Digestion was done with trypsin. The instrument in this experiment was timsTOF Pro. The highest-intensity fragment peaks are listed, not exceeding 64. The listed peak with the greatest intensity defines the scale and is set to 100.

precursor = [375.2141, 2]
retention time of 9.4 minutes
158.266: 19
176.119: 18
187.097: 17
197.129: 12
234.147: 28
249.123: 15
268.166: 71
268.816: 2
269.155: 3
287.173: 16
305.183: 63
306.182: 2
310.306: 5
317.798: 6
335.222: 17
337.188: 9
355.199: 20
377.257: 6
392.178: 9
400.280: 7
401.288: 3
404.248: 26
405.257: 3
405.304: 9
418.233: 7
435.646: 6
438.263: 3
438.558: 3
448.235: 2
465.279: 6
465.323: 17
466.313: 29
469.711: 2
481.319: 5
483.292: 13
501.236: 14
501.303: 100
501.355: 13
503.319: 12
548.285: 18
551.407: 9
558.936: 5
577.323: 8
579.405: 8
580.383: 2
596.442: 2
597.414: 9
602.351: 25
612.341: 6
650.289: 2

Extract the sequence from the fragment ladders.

The precursor appears at m/z 375.2141 with charge 2+; its neutral mass is 748.414 Da.

y fragments, read from the C-terminus, starting with one water and one proton (19.018):
y2 234.147: +215.129 = possibly K + S (order not shown)
y3 305.183: +71.036 = A
y4 404.248: +99.065 = V
y5 501.303: +97.055 = P
y6 602.351: +101.048 = T
From the last y ion up to MH+: 147.07 = F

Reading, N- to C-terminus: FTPVA<gap 215.129> (unresolved stretches are given as masses).

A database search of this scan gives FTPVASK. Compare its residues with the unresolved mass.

- SK: calculated 215.127, observed 215.129
The peptide's calculated mass is 748.412 Da.

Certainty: 0.99
Matched peaks:
501.303 y(5)
268.166 int. PVA
305.183 y(3)
234.147 y(2)
404.248 y(4)
602.351 y(6)
355.199 int. PVAS
287.173 y(3)-H2O
249.123 b(2)
483.292 y(5)-H2O
197.129 int. PV